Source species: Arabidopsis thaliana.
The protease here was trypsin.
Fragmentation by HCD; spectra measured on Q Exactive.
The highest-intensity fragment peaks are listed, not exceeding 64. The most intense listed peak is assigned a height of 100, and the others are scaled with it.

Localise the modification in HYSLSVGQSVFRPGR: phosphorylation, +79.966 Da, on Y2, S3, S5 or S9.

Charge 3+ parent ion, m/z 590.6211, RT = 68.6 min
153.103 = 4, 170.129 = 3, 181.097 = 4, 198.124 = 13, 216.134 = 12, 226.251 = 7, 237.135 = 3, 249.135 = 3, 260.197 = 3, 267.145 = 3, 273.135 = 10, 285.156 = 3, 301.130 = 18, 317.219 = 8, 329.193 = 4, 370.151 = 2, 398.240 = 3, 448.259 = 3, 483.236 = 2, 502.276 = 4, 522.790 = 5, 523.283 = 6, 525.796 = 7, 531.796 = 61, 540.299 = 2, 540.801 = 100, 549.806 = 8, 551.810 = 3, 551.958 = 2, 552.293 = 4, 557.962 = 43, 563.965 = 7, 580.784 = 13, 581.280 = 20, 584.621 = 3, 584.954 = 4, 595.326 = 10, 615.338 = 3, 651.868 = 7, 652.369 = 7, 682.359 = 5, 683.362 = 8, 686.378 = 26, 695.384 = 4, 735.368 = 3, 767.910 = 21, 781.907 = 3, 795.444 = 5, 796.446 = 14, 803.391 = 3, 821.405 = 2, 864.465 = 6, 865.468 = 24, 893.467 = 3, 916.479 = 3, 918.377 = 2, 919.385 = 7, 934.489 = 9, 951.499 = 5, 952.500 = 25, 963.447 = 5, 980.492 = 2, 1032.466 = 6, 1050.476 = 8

It is on S3, making the peptide HYS[Phospho]LSVGQSVFRPGR. S3, not Y2, is consistent with b2 at 301.130 and y13++ at 735.368. S3 fits y11++ at 595.326 and y12++ at 651.868; the alternative, S5, fails to. y9++ at 502.276, y11++ at 595.326 and y12++ at 651.868 can be explained by S3 but not by S9.

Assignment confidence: 99%
Peaks accounted for: 273.14 a2 | 285.16 internal VGQ | 301.13 b2 | 329.19 y3 | 370.15 b3-H3PO4 | 483.24 b4-H3PO4 | 502.28 y9++ | 551.81 y10++ | 557.96 parent-H3PO4+++ | 584.62 parent-H2O+++ | 584.95 parent-H2O+++ iso1 | 595.33 y11++ | 615.34 y5-NH3 | 651.87 y12++ | 652.37 y12++ iso1 | 686.38 y13-H3PO4++ | 735.37 y13++ | 767.91 y14-H3PO4++